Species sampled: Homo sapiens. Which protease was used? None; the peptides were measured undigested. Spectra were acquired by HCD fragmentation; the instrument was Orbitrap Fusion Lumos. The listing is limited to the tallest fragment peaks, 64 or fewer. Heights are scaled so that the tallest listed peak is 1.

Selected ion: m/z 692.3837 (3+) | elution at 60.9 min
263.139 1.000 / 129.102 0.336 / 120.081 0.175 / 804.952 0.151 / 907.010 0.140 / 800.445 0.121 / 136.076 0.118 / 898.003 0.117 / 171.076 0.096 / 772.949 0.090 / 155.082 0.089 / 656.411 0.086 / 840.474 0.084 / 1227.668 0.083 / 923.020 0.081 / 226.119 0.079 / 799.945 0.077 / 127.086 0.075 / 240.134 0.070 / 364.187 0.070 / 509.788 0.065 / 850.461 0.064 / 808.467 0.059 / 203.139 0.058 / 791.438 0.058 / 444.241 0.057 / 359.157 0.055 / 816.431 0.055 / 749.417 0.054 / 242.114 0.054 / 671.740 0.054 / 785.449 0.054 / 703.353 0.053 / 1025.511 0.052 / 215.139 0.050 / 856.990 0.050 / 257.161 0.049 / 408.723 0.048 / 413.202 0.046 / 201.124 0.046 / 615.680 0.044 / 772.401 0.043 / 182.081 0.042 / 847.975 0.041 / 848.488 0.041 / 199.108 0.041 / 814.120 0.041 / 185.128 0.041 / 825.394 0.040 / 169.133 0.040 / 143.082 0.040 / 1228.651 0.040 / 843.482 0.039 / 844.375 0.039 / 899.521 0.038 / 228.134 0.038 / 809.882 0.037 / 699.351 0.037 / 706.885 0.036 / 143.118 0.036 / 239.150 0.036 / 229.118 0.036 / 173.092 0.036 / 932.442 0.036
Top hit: KQKTVAELEAEKAATITPF
Reliability: 90%
PTMs: none; Calculated mass: 2074.1310 Da; Mass error: -0.8 ppm; Explained intensity: 49%; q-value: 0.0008; From protein: NAD(P) transhydrogenase, mitochondrial (NNT, Q13423); Taxon: Homo sapiens; Observed mass: 2074.129 Da
Peak assignments:
b2-H2O++ 120.081
int. AA 143.082
int. AT-H2O 155.082
int. AT 173.092
int. TP 199.108
int. TV 201.124
int. TI 215.139
b2-H2O 239.150
b2-NH3 240.134
b2 257.161
y2 263.139
y3 364.187
b6 656.411
b14++ 749.417
b7 785.449
b15++ 799.945
b15++ isotope 800.445
b16-NH3++ 847.975
y8 848.488
b17-H2O++ 898.003
b17++ 907.010
b11 1227.668